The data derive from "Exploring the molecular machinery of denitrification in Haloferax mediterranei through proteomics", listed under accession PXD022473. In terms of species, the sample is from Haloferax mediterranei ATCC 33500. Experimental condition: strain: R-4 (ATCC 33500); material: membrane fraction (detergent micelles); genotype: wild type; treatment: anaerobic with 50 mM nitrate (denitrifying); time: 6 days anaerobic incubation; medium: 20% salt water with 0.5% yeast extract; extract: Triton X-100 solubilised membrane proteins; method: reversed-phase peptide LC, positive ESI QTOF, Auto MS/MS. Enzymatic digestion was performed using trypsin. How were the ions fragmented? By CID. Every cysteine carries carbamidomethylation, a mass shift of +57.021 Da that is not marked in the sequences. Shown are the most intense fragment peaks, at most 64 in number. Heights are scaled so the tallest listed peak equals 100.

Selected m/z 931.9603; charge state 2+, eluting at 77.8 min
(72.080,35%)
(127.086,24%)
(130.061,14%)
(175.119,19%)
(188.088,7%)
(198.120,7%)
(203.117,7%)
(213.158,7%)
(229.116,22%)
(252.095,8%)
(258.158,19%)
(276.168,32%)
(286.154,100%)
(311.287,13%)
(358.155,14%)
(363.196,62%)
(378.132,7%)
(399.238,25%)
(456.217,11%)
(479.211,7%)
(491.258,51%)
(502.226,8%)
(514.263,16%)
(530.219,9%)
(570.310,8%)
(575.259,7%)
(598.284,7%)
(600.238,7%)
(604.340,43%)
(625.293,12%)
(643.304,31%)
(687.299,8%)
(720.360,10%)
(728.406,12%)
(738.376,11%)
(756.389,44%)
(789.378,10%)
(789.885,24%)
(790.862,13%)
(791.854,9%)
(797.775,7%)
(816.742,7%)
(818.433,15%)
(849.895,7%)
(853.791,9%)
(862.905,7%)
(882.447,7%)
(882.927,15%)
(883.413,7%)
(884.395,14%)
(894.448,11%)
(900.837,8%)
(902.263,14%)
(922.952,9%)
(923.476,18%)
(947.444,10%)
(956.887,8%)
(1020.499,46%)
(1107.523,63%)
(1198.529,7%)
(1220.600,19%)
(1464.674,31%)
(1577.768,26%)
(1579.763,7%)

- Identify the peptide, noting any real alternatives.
  VWIDELSSDDVIQSTR [firm, 99%]

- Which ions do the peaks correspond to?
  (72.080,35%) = imm V
(127.086,24%) = n/a
(130.061,14%) = n/a
(175.119,19%) = y1
(188.088,7%) = n/a
(198.120,7%) = n/a
(203.117,7%) = n/a
(213.158,7%) = int. VI
(229.116,22%) = int. ID
(252.095,8%) = n/a
(258.158,19%) = a2
(276.168,32%) = y2
(286.154,100%) = b2
(311.287,13%) = n/a
(358.155,14%) = n/a
(363.196,62%) = y3
(378.132,7%) = n/a
(399.238,25%) = b3
(456.217,11%) = n/a
(479.211,7%) = n/a
(491.258,51%) = y4
(502.226,8%) = n/a
(514.263,16%) = b4
(530.219,9%) = n/a
(570.310,8%) = n/a
(575.259,7%) = n/a
(598.284,7%) = n/a
(600.238,7%) = n/a
(604.340,43%) = y5
(625.293,12%) = b5-H2O
(643.304,31%) = b5
(687.299,8%) = n/a
(720.360,10%) = n/a
(728.406,12%) = n/a
(738.376,11%) = b6-H2O
(756.389,44%) = b6
(789.378,10%) = y14++
(789.885,24%) = n/a
(790.862,13%) = n/a
(791.854,9%) = n/a
(797.775,7%) = n/a
(816.742,7%) = n/a
(818.433,15%) = y7
(849.895,7%) = n/a
(853.791,9%) = n/a
(862.905,7%) = n/a
(882.447,7%) = n/a
(882.927,15%) = n/a
(883.413,7%) = n/a
(884.395,14%) = n/a
(894.448,11%) = n/a
(900.837,8%) = n/a
(902.263,14%) = n/a
(922.952,9%) = prec-H2O++
(923.476,18%) = n/a
(947.444,10%) = n/a
(956.887,8%) = n/a
(1020.499,46%) = y9
(1107.523,63%) = y10
(1198.529,7%) = n/a
(1220.600,19%) = y11
(1464.674,31%) = y13
(1577.768,26%) = y14
(1579.763,7%) = n/a

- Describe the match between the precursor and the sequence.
  +0.1 ppm, based on a calculated m/z of 931.9602.

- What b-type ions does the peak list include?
  b2, b3, b4, b5 and b6.

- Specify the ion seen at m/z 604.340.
  m/z 604.340 is labelled y5, which refers to the last 5 residues (IQSTR), charge 1+.